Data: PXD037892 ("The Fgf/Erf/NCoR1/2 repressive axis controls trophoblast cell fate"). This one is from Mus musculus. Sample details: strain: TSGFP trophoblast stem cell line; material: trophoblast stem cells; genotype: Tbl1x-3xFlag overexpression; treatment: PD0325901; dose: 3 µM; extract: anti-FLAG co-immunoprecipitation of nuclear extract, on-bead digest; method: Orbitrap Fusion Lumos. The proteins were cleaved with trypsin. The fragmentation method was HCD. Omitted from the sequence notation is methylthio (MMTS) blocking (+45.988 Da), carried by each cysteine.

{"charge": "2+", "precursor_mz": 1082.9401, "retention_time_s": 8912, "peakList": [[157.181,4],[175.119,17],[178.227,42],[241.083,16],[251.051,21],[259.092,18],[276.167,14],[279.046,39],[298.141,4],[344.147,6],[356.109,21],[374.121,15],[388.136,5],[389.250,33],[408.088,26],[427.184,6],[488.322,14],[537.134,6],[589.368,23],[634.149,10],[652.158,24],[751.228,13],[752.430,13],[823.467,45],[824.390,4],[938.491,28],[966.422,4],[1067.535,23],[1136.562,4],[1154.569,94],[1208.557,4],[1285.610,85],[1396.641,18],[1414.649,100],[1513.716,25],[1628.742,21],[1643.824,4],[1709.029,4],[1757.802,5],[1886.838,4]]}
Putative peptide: CEEEDVEMSEDAYTVLTR
Est. probability: 0.99
Alternative assignments: none
Modified residues: only the fixed ones | Molecular formula: C87H137N21O37S3 | Monoisotopic mass: 2163.8646 Da | Precursor mass error: +0.5 ppm | Bond coverage: 16 of 17 | Taxon: Mus musculus | Order not fixed by the main ion series: C1-E2
Fragment assignments: 175.119 is y1, 241.083 is internal EE-H2O, 251.051 is a2, 259.092 is internal EE, 276.167 is y2, 279.046 is b2, 344.147 is internal EDV, 356.109 is internal EED-H2O, 374.121 is internal EED, 388.136 is internal EEE, 389.250 is y3, 408.088 is b3, 488.322 is y4, 537.134 is b4, 589.368 is y5, 634.149 is b5-H2O, 652.158 is b5, 751.228 is b6, 752.430 is y6, 823.467 is y7, 938.491 is y8, 1067.535 is y9, 1136.562 is y10-H2O, 1154.569 is y10, 1285.610 is y11, 1396.641 is y12-H2O, 1414.649 is y12, 1513.716 is y13, 1628.742 is y14, 1757.802 is y15, 1886.838 is y16